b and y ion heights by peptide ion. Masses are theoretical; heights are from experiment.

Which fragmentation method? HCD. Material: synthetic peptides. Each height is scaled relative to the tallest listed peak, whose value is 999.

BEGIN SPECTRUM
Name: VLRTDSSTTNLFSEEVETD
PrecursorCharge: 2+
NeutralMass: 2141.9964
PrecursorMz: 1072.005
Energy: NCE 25
                 m/z    RelativeIntensity                  Ion
==============================================================
             134.045                  188                   y1
             235.092                  305                   y2
             364.135                  189                   y3
             369.261                   86                   b3
             463.203                  120                   y4
             585.336                  112                   b5
             592.246                  194                   y5
             594.815                  167                b11^2
             668.349                  165                b12^2
             672.367                  107                   b6
             711.865                   87                b13^2
             721.289                  182                   y6
             759.400                  182                   b7
             776.386                  144                b14^2
             808.321                   88                   y7
             840.907                  475                b15^2
             860.447                  165                   b8
             890.442                  190                b16^2
             954.963                   87                b17^2
             961.495                  157                   b9
            1005.487                   80                b18^2
            1075.538                  366                  b10
            1188.622                  762                  b11
            1335.690                  999                  b12
            1422.722                  215                  b13
            1551.765                  262                  b14
            1680.807                  386                  b15
            1779.876                  369                  b16
            1908.919                   71                  b17
END SPECTRUM

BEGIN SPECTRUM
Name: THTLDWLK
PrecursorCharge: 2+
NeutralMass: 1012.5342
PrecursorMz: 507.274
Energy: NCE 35
                 m/z    RelativeIntensity                  Ion
==============================================================
             147.113                  656                   y1
             239.114                  999                   b2
             260.197                  200                   y2
             340.162                  160                   b3
             446.276                  207                   y3
             453.246                   51                   b4
             456.751                  348                 y7^2
             561.303                  125                   y4
             568.273                  190                   b5
             674.387                  151                   y5
             754.352                  125                   b6
             775.435                  575                   y6
             867.436                   35                   b7
END SPECTRUM

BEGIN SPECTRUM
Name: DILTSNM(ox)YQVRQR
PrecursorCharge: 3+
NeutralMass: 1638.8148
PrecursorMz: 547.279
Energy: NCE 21
                 m/z    RelativeIntensity                  Ion
==============================================================
             175.119                    2                   y1
             229.118                  264                   b2
             279.677                    2                 y4^2
             342.202                   62                   b3
             425.238                    9                 y6^2
             443.250                   32                   b4
             498.756                    7                 y7^2
             555.777                   44                 y8^2
             599.293                  240                 y9^2
             649.817                  641                y10^2
             706.359                  999                y11^2
END SPECTRUM

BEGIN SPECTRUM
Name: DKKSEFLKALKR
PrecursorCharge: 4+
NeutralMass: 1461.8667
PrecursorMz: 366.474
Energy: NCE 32
                 m/z    RelativeIntensity                  Ion
==============================================================
             175.119                  480                   y1
             208.653                   86                 y3^2
             230.132                   20                 b4^2
             244.129                   62                   b2
             244.171                  155                 y4^2
             292.532                   53                 y7^3
             294.653                   21                 b5^2
             303.214                  513                   y2
             308.219                  307                 y5^2
             349.866                   35                 b9^3
             364.557                   12                 y9^3
             364.761                  267                 y6^2
             368.187                   19                 b6^2
             372.224                   47                   b3
             407.256                   53                y10^3
             416.298                  518                   y3
             424.729                   11                 b7^2
             438.295                  254                 y7^2
             449.954                   34                y11^3
             459.256                   24                   b4
             487.335                  999                   y4
             502.816                   40                 y8^2
             524.295                   15                 b9^2
             546.332                  131                 y9^2
             588.299                   34                   b5
             610.380                   50                y10^2
             615.430                  434                   y5
             728.514                   89                   y6
             735.367                   53                   b6
             848.451                   35                   b7
             875.583                   23                   y7
            1091.657                   10                   y9
END SPECTRUM

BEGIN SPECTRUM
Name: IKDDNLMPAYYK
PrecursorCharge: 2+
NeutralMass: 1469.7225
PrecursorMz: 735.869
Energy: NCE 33
                 m/z    RelativeIntensity                  Ion
==============================================================
             147.113                  238                   y1
             242.186                  169                   b2
             310.176                  378                   y2
             357.213                  101                   b3
             415.707                    6                 b7^2
             472.240                   78                   b4
             473.239                  196                   y3
             544.277                   57                   y4
             581.284                   15                b10^2
             586.283                   59                   b5
             641.329                  999                   y5
             679.326                  542                y11^2
             699.367                   63                   b6
             772.370                  319                   y6
             830.408                  140                   b7
             885.454                  121                   y7
             998.498                   78                   b9
             999.497                  130                   y8
            1114.524                  124                   y9
            1161.561                   91                  b10
            1229.551                  499                  y10
            1324.624                   26                  b11
            1357.646                   25                  y11
END SPECTRUM